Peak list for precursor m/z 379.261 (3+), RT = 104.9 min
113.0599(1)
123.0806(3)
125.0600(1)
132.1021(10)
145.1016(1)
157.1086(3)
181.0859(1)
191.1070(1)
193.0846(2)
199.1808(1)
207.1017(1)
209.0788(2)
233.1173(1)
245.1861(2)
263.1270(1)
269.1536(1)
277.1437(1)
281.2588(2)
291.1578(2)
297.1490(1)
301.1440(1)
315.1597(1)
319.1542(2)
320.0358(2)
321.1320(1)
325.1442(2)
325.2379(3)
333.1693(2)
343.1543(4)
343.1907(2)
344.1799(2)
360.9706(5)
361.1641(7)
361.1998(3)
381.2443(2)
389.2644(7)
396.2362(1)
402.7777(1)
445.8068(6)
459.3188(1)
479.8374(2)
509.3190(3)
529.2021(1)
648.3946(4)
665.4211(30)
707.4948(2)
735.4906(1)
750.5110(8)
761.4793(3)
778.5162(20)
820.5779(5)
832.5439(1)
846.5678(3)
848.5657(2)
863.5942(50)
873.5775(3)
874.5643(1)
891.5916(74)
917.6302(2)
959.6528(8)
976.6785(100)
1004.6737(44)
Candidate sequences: {"RPAALRLLLL": "99%"}
Modifications: none; Molecular formula: C53H98N16O11; Matched intensity: 71%; Backbone bonds with an ion: 5 of 9; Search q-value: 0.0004; Protein's organism: Homo sapiens; Measured neutral mass: 1134.761 Da; Order taken from the database: R1-A4
Peaks accounted for: 132.1021 [y(1)]; 245.1861 [y(2)]; 381.2443 [b(7)-NH3²⁺]; 396.2362 [b(4)]; 509.3190 [b(5)]; 648.3946 [b(6)-NH3]; 665.4211 [b(6)]; 761.4793 [b(7)-NH3]; 863.5942 [a(8)]; 873.5775 [b(8)-H2O]; 874.5643 [b(8)-NH3]; 891.5916 [b(8)]; 976.6785 [a(9)]; 1004.6737 [b(9)]

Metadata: Sample origin: Homo sapiens. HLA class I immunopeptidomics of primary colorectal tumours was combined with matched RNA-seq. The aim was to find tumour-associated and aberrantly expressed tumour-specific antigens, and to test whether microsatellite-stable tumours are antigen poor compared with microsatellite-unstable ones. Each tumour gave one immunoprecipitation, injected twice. Sample conditions: material: primary tumor tissue (colon); clinical group: colorectal adenocarcinoma; extract: HLA class I peptides (W6/32 immunoprecipitation). No protease was added before measurement. The instrument was Orbitrap Ascend.